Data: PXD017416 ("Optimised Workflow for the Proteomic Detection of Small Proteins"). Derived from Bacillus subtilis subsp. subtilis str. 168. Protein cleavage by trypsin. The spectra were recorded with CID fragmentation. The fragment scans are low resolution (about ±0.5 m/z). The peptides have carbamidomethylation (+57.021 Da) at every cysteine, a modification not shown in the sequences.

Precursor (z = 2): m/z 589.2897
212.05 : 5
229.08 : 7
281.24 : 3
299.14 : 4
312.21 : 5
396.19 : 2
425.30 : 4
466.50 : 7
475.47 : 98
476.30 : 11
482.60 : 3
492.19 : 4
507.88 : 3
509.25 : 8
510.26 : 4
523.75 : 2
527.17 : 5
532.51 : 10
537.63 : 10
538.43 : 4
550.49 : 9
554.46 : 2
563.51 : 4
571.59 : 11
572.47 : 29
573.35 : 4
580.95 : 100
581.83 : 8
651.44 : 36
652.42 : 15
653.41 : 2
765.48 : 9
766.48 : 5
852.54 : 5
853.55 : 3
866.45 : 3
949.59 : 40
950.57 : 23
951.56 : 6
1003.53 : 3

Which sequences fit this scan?
1) NNPSNPEIHR, 99%

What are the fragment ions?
{"475.47": "y8 2+", "949.59": "y8", "651.44": "y5", "950.57": "y8 iso1", "652.42": "y5 iso1", "532.51": "y9 2+", "765.48": "y6", "509.25": "b5-H2O", "229.08": "b2", "212.05": "b2-NH3", "527.17": "b5", "766.48": "y6 iso1", "312.21": "y2", "852.54": "y7", "425.30": "y3", "1003.53": "b9", "853.55": "y7 iso1", "866.45": "b8", "396.19": "b4-NH3", "554.46": "y4"}

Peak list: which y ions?
y2, y3, y4, y5, y6, y7, y8 and y9.

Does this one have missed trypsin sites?
None present.

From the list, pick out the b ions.
b2, b5, b8 and b9.